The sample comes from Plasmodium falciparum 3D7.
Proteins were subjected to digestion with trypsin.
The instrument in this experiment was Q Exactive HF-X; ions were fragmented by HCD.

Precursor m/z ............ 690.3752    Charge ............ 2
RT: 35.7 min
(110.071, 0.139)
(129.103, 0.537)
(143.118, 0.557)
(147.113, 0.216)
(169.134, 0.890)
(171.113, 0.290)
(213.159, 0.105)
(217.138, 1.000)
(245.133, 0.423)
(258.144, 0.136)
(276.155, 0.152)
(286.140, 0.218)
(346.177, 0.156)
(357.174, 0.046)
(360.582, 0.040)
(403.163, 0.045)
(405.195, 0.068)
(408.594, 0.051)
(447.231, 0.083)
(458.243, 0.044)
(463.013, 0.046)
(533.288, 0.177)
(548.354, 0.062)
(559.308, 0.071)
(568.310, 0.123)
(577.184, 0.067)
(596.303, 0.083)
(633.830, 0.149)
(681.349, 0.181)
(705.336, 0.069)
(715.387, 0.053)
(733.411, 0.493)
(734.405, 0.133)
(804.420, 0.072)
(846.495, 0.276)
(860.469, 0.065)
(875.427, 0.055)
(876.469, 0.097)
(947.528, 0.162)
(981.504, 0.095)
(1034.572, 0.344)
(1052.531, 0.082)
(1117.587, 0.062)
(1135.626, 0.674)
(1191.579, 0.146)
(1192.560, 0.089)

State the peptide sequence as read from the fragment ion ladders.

Precursor at m/z 690.3752 and 2+, hence neutral mass 1378.736 Da.

y series, C-terminal end first, starting from the mass of water plus a proton (19.018):
y1 147.113: +128.095 = K
y2 276.155: +129.042 = E
y3 405.195: +129.040 = E
y4 533.288: +128.093 = K
y6 733.411: +200.123 = a gap (could be L/I + S, or T + V, in either order)
y7 846.495: +113.084 = L/I
y8 947.528: +101.033 = T
y9 1034.572: +87.044 = S
y10 1135.626: +101.054 = T
Intact peptide (MH+) less the final y ion: 244.12 = a gap (could be F + P, or L/I + M, in either order)

b series from the N-terminal end, starting value H+ (1.007):
b2 245.133: +244.126 = a gap (could be F + P, or L/I + M, in either order)
b3 346.177: +101.044 = T

Partial sequence: [244.126 Da]TSTL[200.123 Da]KEEK. Each L may be isoleucine.

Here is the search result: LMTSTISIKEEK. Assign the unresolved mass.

244.126 Da is LM, whose residues add up to 244.125.
200.123 Da is SI, whose residues add up to 200.116.
Peptide mass: 1378.738 Da (calculated).

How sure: 0.99
Annotated peaks:
| m/z | ion |
|---|---|
| 129.103 | y1-H2O |
| 147.113 | y1 |
| 217.138 | a2 |
| 245.133 | b2 |
| 258.144 | y2-H2O |
| 276.155 | y2 |
| 346.177 | b3 |
| 405.195 | y3 |
| 533.288 | y4 |
| 559.308 | y10-H2O²⁺ |
| 568.310 | y10²⁺ |
| 633.830 | y11²⁺ |
| 715.387 | y6-H2O |
| 733.411 | y6 |
| 846.495 | y7 |
| 947.528 | y8 |
| 1034.572 | y9 |
| 1135.626 | y10 |